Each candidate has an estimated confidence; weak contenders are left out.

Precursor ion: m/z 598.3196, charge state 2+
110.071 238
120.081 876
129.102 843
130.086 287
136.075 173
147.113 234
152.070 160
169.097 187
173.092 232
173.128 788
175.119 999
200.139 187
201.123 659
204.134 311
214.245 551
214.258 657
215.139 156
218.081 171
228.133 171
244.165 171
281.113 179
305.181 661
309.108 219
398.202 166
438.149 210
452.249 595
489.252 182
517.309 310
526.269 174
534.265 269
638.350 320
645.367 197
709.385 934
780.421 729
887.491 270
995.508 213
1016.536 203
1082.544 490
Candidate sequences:
- LSNTAASVFTGK [0.99]
Modifications: none
Calculated mass: 1194.6245 Da
Precursor mass error: +0.2 ppm
Cleavages seen: 9 of 11
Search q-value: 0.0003
Order taken from the database: N3-T4, S7-V8
Fragment matches: 120.081 = immonium F | 129.102 = y1-H2O | 130.086 = y1-NH3 | 147.113 = y1 | 173.092 = internal-TA | 173.128 = a2 | 201.123 = b2 | 204.134 = y2 | 305.181 = y3 | 398.202 = b4-H2O | 452.249 = y4 | 489.252 = y10-H2O^2 | 638.350 = y6 | 709.385 = y7 | 780.421 = y8 | 995.508 = y10 | 1082.544 = y11

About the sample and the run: Enzyme used for proteolysis: trypsin. For these measurements the instrument was Q Exactive HF.